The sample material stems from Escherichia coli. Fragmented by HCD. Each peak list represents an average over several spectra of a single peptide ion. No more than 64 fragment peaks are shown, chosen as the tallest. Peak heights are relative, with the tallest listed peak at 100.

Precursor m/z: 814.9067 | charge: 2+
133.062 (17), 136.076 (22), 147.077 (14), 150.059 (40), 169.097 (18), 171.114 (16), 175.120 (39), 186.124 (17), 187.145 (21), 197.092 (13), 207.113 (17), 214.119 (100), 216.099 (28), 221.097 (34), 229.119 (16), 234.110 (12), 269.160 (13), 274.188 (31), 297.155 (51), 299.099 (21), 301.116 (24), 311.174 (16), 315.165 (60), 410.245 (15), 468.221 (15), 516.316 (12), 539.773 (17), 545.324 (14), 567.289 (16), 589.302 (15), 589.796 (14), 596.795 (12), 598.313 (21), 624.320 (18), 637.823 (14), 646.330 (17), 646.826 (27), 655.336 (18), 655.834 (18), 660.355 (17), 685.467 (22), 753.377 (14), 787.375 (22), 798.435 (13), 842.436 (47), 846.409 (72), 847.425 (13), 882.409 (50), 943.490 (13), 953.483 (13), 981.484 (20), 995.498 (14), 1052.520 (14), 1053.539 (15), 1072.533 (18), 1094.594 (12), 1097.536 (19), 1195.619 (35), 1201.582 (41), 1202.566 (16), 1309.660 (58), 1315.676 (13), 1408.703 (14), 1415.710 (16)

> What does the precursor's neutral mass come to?
A neutral mass of 1627.799 Da follows from (m/z − 1.00728) × 2.

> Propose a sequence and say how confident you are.
VNTIEERPGGAANVAM [firm, 99%]

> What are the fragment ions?
150.059 is y1; 171.114 is int(VA); 186.124 is a2; 197.092 is b2-NH3; 214.119 is b2; 216.099 is int(NT); 221.097 is y2; 297.155 is b3-H2O; 315.165 is b3; 410.245 is b4-H2O; 468.221 is int(PGGAAN); 589.302 is b12-H2O++; 589.796 is b12-NH3++; 598.313 is b12++; 646.330 is b13-H2O++; 646.826 is b13-NH3++; 655.336 is b13++; 655.834 is b13++ M+1; 787.375 is y9; 842.436 is b7; 943.490 is y10; 1053.539 is b10; 1072.533 is y11; 1195.619 is b12; 1201.582 is y12; 1202.566 is y12 M+1; 1309.660 is b13; 1408.703 is b14; 1415.710 is y14

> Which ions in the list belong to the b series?
b2, b3, b7, b10, b12, b13 and b14.